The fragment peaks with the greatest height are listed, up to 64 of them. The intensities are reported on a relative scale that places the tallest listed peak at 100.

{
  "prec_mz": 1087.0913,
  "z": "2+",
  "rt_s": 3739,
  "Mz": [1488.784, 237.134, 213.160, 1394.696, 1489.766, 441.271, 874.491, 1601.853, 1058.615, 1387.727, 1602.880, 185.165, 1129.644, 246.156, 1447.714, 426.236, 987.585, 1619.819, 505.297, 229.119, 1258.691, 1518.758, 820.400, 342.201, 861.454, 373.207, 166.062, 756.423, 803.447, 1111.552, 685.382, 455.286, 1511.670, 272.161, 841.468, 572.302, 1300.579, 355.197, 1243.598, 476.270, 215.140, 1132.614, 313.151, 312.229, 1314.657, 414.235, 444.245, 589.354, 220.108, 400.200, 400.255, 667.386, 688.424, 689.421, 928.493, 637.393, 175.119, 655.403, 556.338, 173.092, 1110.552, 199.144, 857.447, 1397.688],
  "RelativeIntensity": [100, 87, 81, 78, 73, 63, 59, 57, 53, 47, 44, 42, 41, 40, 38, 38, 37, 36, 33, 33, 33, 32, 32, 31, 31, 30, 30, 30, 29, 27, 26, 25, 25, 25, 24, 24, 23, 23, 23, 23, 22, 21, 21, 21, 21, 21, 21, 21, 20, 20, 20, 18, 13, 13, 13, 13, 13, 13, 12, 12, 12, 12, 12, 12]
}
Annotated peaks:
505.297 y5
689.421 y7 +AL
1132.614 y12
1447.714 y15 +DEA
1518.758 y16 +A
1619.819 y17 +T
213.160 b2 +LV
312.229 b3 +V
441.271 b4 +E
655.403 b6 +LT
841.468 b8 +AD
637.393 b6-H2O
1110.552 b11-H2O
185.165 a2
272.161 SAL internal
342.201 VEL internal
400.255 KTAV internal
Possible sequences: {"LVVELTADEASALGDALKTAVS": "fairly confident"}
PTMs: none
Formula: C94H161N23O35
Share of listed intensity explained: 26%
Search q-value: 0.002
Measured neutral mass: 2172.168 Da
Residues whose order the peaks leave open: L1-V2, E9-A10, S11-D15, A16-L17, K18-S22

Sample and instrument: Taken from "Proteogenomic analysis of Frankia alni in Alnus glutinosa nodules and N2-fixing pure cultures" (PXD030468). The sample is from Frankia alni. Experimental condition: strain: ACN14a. Digestion was done with trypsin. Instrument of acquisition: Q Exactive HF.